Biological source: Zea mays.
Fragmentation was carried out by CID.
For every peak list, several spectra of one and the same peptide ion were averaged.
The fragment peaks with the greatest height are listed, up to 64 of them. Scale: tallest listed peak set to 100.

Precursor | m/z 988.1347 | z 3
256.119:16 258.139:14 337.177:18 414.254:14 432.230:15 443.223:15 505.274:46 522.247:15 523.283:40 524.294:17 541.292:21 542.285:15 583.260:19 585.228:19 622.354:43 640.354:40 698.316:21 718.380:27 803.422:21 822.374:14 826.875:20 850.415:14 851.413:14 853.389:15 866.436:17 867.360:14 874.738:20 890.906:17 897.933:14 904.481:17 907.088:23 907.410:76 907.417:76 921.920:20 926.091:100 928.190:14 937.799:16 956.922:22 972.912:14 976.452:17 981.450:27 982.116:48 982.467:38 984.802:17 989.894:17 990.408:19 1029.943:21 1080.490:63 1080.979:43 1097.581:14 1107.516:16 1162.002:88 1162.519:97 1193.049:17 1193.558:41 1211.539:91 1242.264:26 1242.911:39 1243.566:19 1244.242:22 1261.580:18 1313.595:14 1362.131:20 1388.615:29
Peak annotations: 585.23 (y4) | 698.32 (y5 +I) | 826.88 (y14(2+)) | 890.91 (y15(2+) +Q) | 1029.94 (y17(2+) +FM) | 1080.49 (y18(2+) +T) | 1162.00 (y19(2+) +Y) | 1211.54 (y20(2+) +V) | 907.09 (y23(3+) +PTV) | 1388.62 (y24(2+) +G) | 926.09 (y24(3+)) | 541.29 (b6) | 640.35 (b7 +V) | 803.42 (b8 +Y) | 904.48 (b9 +T) | 1261.58 (y10-NH3) | 523.28 (b6-H2O) | 622.35 (b7-H2O) | 982.12 (parent-H2O(3+)) | 982.47 (parent-NH3(3+)) | 524.29 (b6-H2O iso1) | 1080.98 (y18(2+) iso1) | 1162.52 (y19(2+) iso1)
Possible sequences:
1. SVGPTVVYTFMQVSGMTNDHLISC[Carbamidomethyl]YR (90%)
Elemental formula: C129H200N34O40S3
Monoisotopic mass: 2961.3823 Da
Cleavages seen: 10 of 25
Order not shown by the fragments: S1-V2, P4-V6, F10-M11, V13-L21, S23-R26